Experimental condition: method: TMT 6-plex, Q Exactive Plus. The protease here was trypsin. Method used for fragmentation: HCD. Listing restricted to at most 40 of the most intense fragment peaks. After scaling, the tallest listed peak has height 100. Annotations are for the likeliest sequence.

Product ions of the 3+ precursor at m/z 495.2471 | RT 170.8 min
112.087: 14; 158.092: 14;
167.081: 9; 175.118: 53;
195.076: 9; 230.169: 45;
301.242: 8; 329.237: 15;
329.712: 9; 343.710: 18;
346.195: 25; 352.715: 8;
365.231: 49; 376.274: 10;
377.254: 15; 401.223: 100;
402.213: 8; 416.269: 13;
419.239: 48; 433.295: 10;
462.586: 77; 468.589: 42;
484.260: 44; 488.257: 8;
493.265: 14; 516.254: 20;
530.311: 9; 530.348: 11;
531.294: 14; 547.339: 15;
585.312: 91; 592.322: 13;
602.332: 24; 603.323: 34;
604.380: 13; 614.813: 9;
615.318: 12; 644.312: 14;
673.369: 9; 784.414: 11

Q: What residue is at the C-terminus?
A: R, arginine.

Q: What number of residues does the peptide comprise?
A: It contains 10 residues.

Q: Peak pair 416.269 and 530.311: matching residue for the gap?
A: Taking the difference yields 114.042, in agreement with asparagine (N), residue mass 114.043.

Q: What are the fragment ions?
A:
- y(1), 175.12
- y(3), 419.24
- b(1), 329.24
- b(2), 416.27
- b(3), 530.31
- b(4)++, 343.71
- b(5)++, 401.22
- y(1)-NH3, 158.09
- y(3)-NH3, 402.21
- y(4)-H3PO4, 488.26
- y(5)-H3PO4, 585.31
- b(5)-NH3, 784.41
- b(7)-H3PO4++, 484.26
- a(1), 301.24
- parent-H3PO4+++, 462.59
- imm R-NH3, 112.09
- cleaved tag, 230.17

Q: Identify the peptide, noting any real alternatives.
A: (tmt)-VSNRDPS(ph)PFR
Conf.: firm, 99%

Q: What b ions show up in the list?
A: b1, b2, b3, b4 and b5.

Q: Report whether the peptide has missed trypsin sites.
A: Yes; the enzyme missed 1, after R4.

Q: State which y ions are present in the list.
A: y1 and y3.

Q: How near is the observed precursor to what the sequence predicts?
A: We calculate m/z 495.2467, so the error is +0.8 ppm.